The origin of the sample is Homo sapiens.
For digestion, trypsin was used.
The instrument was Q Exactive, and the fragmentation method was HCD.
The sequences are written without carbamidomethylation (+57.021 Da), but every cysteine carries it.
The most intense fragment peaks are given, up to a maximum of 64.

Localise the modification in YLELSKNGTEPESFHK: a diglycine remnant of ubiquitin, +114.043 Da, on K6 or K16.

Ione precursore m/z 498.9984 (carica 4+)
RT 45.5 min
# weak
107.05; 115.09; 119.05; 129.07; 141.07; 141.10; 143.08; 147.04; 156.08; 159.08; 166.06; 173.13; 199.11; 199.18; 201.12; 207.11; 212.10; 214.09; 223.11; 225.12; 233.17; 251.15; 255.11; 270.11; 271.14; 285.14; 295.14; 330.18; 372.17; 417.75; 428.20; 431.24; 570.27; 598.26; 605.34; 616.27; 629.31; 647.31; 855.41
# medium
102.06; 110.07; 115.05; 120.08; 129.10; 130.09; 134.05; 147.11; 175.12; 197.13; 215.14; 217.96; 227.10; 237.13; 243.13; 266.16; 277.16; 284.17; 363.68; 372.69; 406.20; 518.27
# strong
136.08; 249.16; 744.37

The peptide is YLELSK(+114.04)NGTEPESFHK; the site is K6. ion(s): y6++ at 372.69, y4 at 518.27 and y6 at 744.37 | fits: K6 | does not fit: K16.

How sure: high
Interpreted peaks:
102.06 imm. E
110.07 imm. H
120.08 imm. F
129.10 y1-H2O
130.09 y1-NH3
136.08 imm. Y
141.07 internal GT-H2O
147.11 y1
159.08 internal GT
173.13 internal LS-CO
199.11 internal EP-CO
201.12 internal LS
215.14 internal LE-CO
225.12 internal LE-H2O
227.10 internal EP
243.13 internal LE
249.16 a2
266.16 y2-H2O
277.16 b2
284.17 y2
285.14 internal FH
330.18 internal SK(+114.04)
363.68 y6-H2O++
372.17 internal SFH
372.69 y6++
406.20 b3
428.20 y7-H2O++
431.24 y3
518.27 y4
598.26 internal PESFH
629.31 y5-H2O
647.31 y5
744.37 y6
855.41 b14++